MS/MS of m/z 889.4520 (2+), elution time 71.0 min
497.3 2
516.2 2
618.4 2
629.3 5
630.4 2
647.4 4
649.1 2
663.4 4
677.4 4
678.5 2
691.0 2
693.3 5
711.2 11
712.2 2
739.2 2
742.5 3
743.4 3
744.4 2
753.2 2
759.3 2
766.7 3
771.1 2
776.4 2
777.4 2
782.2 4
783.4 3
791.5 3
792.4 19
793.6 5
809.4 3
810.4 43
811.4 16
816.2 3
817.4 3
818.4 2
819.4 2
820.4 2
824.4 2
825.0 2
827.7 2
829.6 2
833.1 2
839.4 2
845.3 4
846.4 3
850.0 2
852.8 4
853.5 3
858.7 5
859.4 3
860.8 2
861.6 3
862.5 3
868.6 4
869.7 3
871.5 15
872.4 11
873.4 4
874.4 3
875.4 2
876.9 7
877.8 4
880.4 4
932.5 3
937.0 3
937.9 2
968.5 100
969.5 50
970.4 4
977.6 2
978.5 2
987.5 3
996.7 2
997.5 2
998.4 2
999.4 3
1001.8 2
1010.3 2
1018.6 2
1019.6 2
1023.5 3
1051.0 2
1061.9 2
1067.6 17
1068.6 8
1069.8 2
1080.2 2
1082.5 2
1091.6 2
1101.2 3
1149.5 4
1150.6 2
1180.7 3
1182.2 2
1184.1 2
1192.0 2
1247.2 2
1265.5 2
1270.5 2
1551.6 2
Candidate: FAYDTLVPELPEEVR
Chance of being right: 99%
Alternative assignments: -
Precursor mass error: -2.2 ppm | Matched intensity: 60%
Ion assignments: 629.3 [y5], 742.5 [y6], 871.5 [y7], 968.5 [y8], 1067.6 [y9], 1180.7 [y10], 711.2 [b6], 810.4 [b7], 853.5 [y7-H2O], 693.3 [b6-H2O], 792.4 [b7-H2O], 630.4 [y5 isotope], 712.2 [b6 isotope], 793.6 [b7-H2O isotope], 811.4 [b7 isotope], 872.4 [y7 isotope], 969.5 [y8 isotope], 1068.6 [y9 isotope]

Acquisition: The material is from Haloferax volcanii. The sample: strain: H66; genotype: wild type; material: cells; extract: cytosolic fraction; medium: Hv-Ca medium with uracil; time: exponential phase (OD650 0.6-0.74). Cleaved with trypsin. Mass spectrometer LTQ Orbitrap Velos, fragmentation CID. Fragments were measured at unit resolution, so match them within 0.5 m/z.